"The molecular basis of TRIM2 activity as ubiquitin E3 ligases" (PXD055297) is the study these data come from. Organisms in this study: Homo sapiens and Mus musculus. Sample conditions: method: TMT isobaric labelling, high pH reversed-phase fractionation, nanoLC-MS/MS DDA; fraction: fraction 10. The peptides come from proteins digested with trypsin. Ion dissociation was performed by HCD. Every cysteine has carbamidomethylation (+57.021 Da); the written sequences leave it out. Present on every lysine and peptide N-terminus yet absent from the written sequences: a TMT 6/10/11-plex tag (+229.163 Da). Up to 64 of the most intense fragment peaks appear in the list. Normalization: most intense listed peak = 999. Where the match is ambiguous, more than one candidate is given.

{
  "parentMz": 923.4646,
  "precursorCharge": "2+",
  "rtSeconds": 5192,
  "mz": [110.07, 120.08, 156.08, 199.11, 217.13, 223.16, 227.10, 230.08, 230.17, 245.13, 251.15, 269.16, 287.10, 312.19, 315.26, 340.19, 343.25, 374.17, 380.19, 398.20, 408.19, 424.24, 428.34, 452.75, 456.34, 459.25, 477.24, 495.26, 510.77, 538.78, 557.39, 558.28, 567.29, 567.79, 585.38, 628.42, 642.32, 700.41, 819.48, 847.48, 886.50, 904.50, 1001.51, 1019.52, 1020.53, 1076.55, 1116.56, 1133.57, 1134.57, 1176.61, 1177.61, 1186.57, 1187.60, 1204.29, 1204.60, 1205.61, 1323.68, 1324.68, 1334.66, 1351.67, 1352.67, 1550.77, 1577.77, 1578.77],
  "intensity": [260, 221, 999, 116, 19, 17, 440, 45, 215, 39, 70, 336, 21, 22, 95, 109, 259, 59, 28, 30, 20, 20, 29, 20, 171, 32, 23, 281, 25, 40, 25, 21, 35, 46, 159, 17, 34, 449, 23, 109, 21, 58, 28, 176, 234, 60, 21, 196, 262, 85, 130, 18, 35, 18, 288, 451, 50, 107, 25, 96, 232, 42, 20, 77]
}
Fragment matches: 156.08 y1; 269.16 y2; 398.20 y3; 495.26 y4; 642.32 y5; 343.25 b1; 456.34 b2; 585.38 b3; 700.41 b4; 847.48 b5; 904.50 b6; 1019.52 b7; 1076.55 b8; 1133.57 b9; 1204.60 b10; 1351.67 b11; 1577.77 b13; 251.15 y2-H2O; 380.19 y3-H2O; 477.24 y4-H2O; 886.50 b6-H2O; 1001.51 b7-H2O; 315.26 a1; 428.34 a2; 557.39 a3; 819.48 a5; 1176.61 a10; 1323.68 a11; 199.11 internal PE-CO; 217.13 internal FP-CO; 227.10 internal PE; 230.08 internal GDG; 245.13 internal FP; 287.10 internal GDGG; 340.19 internal PEI; 374.17 internal FPE; 110.07 immonium H; 120.08 immonium F; 230.17 cleaved tag; 1134.57 b9 isotope
First choice: LLEDFGDGGAFPEIH
Certainty: 99%
Modifications: only the fixed ones; Molecular formula: C82[13C]4H125N18[15N]O26; Theoretical neutral mass: 1844.9148 Da; Share of listed intensity explained: 78%; Order taken from the database: none